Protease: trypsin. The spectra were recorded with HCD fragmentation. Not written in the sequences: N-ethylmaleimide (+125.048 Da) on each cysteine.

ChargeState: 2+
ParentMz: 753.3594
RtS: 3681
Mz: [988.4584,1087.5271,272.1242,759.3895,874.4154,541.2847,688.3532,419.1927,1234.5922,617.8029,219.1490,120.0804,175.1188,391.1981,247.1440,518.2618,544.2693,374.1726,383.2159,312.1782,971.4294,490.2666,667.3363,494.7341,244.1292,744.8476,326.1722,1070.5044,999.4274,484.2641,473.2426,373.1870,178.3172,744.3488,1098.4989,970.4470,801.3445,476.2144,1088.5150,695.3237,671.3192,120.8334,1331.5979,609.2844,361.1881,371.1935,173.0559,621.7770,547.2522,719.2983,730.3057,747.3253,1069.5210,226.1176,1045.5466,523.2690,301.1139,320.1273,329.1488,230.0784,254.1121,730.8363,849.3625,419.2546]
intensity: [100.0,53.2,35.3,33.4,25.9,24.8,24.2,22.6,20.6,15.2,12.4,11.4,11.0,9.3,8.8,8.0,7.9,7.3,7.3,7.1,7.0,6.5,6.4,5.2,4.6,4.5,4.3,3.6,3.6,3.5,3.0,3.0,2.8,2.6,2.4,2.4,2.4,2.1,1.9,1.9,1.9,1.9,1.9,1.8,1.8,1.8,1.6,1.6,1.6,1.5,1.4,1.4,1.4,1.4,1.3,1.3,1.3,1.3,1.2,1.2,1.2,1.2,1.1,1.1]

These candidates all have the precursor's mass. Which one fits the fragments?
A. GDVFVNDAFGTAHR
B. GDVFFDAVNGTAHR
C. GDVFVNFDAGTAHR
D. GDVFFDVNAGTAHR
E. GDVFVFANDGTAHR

A
Matched b and y ions per candidate: 21 for A, 14 for B, 18 for C, 14 for D and 17 for E.

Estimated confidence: secure
Ions assigned:
y1 175.12
y2 312.18
y3 383.22
y4 484.26
y5 541.28
y6 688.35
y7 759.39
y8 874.42
y9 988.46
y9^2 494.73
y10 1087.53
y10^2 544.27
y11 1234.59
y11^2 617.80
y12^2 667.34
b2 173.06
b3 272.12
b4 419.19
b5 518.26
b7 747.33
b13 1331.60
y5-H2O 523.27
y7-H2O^2 371.19
y9-H2O 970.45
y9-NH3 971.43
y10-H2O 1069.52
y10-NH3 1070.50
y11-NH3^2 609.28
b3-H2O 254.11
b7-NH3 730.31
b8-NH3 801.34
a3 244.13
a4 391.20
a5 490.27
precursor-H2O^2 744.35
precursor-NH3^2 744.85
int. VF-CO 219.15
int. ND 230.08
int. VF 247.14
int. NDA 301.11
int. FVN 361.19
int. FVND 476.21
immonium F 120.08